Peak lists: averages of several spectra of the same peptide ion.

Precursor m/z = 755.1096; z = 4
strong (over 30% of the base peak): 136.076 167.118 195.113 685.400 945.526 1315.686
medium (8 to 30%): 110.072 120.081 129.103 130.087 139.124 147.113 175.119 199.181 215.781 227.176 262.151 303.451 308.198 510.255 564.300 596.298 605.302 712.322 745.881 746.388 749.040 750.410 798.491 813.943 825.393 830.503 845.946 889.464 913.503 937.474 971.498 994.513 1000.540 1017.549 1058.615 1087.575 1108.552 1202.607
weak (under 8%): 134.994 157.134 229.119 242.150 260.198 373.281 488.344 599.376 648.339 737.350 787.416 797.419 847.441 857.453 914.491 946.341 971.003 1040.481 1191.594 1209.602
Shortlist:
- EGIM[+15.9949]DEGESLYSPANIMLM[+15.9949]HHVTAALR (prob. 0.30)
- EGIM[+15.9949]DEGESLYSPANIM[+15.9949]LMHHVTAALR (prob. 0.25)
Interpreted peaks, assuming the first:
175.119 y1
648.339 y11^2
797.419 y14^2
845.946 y15^2
564.300 y15^3
889.464 y16^2
971.003 y17^2
813.943 y15-64^2
857.453 y16-64^2
946.341 b9-18
110.072 imm H
136.076 imm Y
971.498 y17^2 13C

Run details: Sample origin: Escherichia coli. MS/MS fragmentation: HCD.